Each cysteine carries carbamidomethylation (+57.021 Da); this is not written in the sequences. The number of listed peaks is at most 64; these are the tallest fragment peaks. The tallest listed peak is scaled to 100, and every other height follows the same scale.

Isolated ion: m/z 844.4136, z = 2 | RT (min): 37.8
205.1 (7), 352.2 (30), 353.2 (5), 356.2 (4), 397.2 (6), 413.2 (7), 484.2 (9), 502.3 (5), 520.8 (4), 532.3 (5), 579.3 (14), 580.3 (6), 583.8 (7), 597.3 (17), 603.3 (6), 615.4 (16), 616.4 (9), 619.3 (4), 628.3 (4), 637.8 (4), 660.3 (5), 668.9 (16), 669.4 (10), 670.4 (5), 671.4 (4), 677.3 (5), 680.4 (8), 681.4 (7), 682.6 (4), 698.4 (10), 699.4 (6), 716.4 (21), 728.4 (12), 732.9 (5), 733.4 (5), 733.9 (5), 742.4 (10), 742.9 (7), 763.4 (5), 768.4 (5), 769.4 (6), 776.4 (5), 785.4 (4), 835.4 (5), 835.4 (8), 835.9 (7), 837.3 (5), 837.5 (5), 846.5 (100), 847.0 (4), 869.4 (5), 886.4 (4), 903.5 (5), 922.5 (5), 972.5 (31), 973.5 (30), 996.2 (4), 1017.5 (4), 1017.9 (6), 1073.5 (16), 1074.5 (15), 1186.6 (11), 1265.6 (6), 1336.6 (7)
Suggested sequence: ALTESLTPDHTVAFW [firm]
Modifications: none; Theoretical neutral mass: 1686.8253 Da; Species: Homo sapiens; Measured neutral mass: 1686.813 Da
Ion assignments: 205.1 y1, 352.2 y2, 353.2 y2 isotope, 397.2 b4-H2O, 484.2 b5-H2O, 502.3 b5, 597.3 b6-H2O, 615.4 b6, 668.9 b13++, 698.4 b7-H2O, 716.4 b7, 742.4 y6-H2O or b14++, 785.4 a8, 835.4 p-H2O++, 972.5 y8, 1073.5 y9, 1186.6 y10, 1265.6 b12, 1336.6 b13

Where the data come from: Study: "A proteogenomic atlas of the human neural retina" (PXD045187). Sample: Homo sapiens. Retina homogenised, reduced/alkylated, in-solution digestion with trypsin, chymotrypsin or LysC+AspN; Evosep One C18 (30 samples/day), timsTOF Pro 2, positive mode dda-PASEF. Conditions of this sample: material: neural retina; clinical group: healthy (no visual impairment). The protease here was chymotrypsin. Measurements were performed with timsTOF Pro 2 as the instrument. Fragments were measured at unit resolution, so match them within 0.5 m/z.